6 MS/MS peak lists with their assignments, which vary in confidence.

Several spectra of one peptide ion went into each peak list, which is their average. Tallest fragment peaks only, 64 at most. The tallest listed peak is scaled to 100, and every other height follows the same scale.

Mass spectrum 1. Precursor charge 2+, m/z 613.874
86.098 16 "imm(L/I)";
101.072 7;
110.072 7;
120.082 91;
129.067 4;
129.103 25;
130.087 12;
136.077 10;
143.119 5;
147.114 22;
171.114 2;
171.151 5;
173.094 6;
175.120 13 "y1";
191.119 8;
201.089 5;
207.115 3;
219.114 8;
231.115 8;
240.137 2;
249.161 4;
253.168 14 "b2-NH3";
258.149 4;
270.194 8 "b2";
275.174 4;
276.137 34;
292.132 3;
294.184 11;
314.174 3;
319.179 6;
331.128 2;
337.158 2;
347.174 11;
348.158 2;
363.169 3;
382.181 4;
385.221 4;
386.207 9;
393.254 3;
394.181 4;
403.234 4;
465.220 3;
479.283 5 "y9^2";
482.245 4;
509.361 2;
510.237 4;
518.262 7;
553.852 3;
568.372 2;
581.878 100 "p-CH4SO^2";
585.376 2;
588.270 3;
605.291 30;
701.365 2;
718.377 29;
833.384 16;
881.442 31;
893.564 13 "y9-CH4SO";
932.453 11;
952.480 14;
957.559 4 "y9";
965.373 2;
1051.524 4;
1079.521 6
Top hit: IRPM[Oxidation]IAVLAAR
Confidence: very likely
Alternative assignments: none
Modifications: oxidation on M4; From protein: Octaprenyl diphosphate synthase (ispB, P0AD57); Taxon: Escherichia coli

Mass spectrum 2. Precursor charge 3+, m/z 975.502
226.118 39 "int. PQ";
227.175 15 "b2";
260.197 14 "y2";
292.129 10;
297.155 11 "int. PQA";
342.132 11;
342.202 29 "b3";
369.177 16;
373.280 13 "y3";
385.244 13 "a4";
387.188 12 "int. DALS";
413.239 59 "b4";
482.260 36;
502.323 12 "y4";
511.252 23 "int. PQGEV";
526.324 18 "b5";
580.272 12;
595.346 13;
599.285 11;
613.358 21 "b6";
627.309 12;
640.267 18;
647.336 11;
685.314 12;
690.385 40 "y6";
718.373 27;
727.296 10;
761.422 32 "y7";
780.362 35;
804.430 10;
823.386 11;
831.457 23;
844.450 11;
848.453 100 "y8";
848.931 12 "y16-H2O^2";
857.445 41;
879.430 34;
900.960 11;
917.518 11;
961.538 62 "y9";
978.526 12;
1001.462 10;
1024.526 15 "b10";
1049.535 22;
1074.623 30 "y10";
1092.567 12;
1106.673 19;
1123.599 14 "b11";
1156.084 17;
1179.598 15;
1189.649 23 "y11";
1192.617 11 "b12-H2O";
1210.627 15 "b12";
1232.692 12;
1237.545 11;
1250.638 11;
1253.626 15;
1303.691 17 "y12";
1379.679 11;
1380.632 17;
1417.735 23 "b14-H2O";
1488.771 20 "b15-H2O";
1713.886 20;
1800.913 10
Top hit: IIDALSPQGEVSPQAN[Deamidated]NDLLSAGMELLK
Confidence: likely
Alternative assignments: IIDALSPQGEVSPQANN[Deamidated]DLLSAGMELLK (long shot); IIDALSPQGEVSPQ[Deamidated]ANNDLLSAGMELLK (long shot); IIDALSPQ[Deamidated]GEVSPQANNDLLSAGMELLK (long shot)
The site of the modification is ambiguous.
From protein: Uncharacterized protein YidB (yidB, P09996); Taxon: Escherichia coli

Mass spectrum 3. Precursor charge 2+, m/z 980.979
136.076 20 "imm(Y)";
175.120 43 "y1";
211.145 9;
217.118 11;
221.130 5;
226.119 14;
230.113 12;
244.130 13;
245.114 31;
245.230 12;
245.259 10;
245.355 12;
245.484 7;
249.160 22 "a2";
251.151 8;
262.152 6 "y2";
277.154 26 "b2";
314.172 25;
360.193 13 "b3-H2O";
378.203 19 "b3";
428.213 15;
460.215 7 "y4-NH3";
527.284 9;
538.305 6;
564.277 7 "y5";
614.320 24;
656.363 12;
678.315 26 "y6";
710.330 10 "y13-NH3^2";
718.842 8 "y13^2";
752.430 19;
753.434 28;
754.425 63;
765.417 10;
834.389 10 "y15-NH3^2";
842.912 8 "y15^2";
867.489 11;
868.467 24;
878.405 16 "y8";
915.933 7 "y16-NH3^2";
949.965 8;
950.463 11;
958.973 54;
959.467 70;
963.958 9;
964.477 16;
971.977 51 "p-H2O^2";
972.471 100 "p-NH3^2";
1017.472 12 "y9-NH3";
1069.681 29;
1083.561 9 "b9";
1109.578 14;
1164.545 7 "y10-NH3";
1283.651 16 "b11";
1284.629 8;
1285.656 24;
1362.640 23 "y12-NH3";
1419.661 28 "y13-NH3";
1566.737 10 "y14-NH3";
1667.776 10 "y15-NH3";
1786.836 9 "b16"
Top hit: IYTFGPTFRAENSNTSR
Confidence: near certain
Alternative assignments: none
Modifications: none; From protein: Asparagine--tRNA ligase (asnS, P0A8M0); Taxon: Escherichia coli

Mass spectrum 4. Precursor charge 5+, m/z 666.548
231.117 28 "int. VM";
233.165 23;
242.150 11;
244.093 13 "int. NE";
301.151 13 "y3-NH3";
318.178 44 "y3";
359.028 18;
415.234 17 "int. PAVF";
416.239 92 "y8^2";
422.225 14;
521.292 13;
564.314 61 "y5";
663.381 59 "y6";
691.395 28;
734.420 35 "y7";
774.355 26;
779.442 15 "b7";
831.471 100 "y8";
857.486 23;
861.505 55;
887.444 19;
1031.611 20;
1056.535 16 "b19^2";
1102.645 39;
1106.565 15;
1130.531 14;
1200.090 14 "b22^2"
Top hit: IKHTAIDGGTFQNEITDRNVMGVPAVFVNGK
Confidence: very likely
Alternative assignments: none
Modifications: none; From protein: Alkyl hydroperoxide reductase subunit F (ahpF, P35340); Taxon: Escherichia coli

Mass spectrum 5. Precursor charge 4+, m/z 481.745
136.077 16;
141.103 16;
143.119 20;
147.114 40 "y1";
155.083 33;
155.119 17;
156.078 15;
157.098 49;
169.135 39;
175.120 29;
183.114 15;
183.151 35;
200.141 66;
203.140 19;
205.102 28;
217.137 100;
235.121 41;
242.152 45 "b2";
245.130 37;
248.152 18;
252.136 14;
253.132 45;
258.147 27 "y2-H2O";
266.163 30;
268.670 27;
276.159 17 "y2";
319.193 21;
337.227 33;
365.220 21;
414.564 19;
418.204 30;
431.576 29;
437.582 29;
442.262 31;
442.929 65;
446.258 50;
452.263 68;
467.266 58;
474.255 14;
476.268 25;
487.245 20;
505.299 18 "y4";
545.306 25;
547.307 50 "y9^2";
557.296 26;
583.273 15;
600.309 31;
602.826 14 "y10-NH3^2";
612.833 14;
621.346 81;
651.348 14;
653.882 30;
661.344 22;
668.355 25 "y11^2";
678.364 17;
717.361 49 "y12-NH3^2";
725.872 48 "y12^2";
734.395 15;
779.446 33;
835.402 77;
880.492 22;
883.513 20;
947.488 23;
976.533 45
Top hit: IQTMDNQADRFVTKEK
Confidence: very likely
Alternative assignments: none
Modifications: none; From protein: Modulator of FtsH protease HflC (hflC, P0ABC3); Taxon: Escherichia coli

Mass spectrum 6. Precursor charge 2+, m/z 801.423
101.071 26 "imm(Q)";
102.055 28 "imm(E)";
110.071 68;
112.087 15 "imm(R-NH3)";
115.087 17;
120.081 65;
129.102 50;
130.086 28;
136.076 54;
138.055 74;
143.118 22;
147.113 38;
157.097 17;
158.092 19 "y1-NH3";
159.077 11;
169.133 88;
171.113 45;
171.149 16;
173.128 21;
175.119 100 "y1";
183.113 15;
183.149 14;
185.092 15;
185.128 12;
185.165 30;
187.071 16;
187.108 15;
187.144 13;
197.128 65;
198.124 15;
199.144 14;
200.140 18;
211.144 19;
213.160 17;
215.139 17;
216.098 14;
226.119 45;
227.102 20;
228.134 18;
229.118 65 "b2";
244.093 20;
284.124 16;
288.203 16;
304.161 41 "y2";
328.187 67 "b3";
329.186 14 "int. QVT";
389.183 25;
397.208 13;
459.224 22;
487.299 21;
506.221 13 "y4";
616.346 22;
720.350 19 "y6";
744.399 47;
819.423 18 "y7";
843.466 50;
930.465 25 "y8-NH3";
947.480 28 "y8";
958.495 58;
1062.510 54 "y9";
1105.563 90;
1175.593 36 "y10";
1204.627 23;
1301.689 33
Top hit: IDVVIN[Deamidated]QVTISDER
Confidence: near certain
Alternative assignments: none
Modifications: deamidation on N6; From protein: L-cystine-binding protein TcyJ (tcyJ, P0AEM9); Taxon: Escherichia coli

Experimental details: Material from Escherichia coli was analysed. Acquired with HCD fragmentation.